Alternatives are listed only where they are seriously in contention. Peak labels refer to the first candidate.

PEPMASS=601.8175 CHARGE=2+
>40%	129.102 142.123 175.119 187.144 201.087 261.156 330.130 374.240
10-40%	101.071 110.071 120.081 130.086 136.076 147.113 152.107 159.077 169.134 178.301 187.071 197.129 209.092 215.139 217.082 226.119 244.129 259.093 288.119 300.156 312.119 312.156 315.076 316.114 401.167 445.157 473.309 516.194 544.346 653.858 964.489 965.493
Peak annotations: y1-H2O = 129.102, y2 = 261.156, a2 = 187.144, int(AEE) = 330.130, y3 = 374.240, y1 = 147.113, int(DAE) = 316.114, y2-NH3 = 244.129, b2-H2O = 197.129, int(AEE-H2O) = 312.119, y1-NH3 = 130.086, b2 = 215.139, int(DAEE) = 445.157, b3-H2O = 312.156, int(TDA) = 288.119, int(AEEA) = 401.167, y5 = 544.346, y4 = 473.309, int(EAV) = 300.156
Shortlist:
1. LTDAEEAVLNK [99%]
Mods: none
Formula: C51H87N13O20
Calculated monoisotopic mass: 1201.6190 Da
Mass error: +1.2 ppm
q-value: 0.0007
Protein: 40S ribosomal protein S8 (O3P69_006801, A0AAW0U380)
Measured neutral mass: 1201.620 Da

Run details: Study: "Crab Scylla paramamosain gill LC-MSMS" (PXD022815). organism=Scylla paramamosain. Enzyme used for proteolysis: trypsin. Peptides were fragmented with HCD and the spectra were recorded on Orbitrap Fusion Lumos.